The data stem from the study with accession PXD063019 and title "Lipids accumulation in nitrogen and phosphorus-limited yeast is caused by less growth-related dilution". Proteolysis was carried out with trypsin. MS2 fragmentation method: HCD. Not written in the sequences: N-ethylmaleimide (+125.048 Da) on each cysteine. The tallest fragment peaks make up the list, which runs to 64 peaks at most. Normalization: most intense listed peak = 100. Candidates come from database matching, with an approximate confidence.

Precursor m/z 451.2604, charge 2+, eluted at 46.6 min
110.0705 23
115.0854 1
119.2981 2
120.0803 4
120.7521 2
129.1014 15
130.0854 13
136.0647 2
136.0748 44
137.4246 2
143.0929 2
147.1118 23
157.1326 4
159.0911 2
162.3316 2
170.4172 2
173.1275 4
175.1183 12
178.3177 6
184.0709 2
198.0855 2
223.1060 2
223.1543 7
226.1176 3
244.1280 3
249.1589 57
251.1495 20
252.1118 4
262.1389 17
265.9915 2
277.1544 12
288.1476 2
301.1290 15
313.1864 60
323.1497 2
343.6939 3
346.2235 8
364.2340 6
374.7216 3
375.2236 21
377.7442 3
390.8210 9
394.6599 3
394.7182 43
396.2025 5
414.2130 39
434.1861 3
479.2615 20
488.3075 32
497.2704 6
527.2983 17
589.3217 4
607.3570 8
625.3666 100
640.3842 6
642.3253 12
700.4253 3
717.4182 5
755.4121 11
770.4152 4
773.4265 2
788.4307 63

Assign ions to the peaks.
immonium H: 110.07
y1-H2O: 129.10
y1-NH3: 130.09
immonium Y: 136.07
y1: 147.11
internal HL-CO: 223.15
y2-H2O: 244.13
a2: 249.16
internal HL: 251.15
y2: 262.14
b2: 277.15
internal YH: 301.13
y5++: 313.19
internal HLL: 364.23
y3: 375.22
y6++: 394.72
b3-H2O: 396.20
b3: 414.21
internal HLLD: 479.26
y4: 488.31
b4: 527.30
y5-H2O: 607.36
y5: 625.37
b5: 640.38
b6: 755.41
y6-H2O: 770.42
y6: 788.43

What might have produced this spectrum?
IYHLLDK [99%]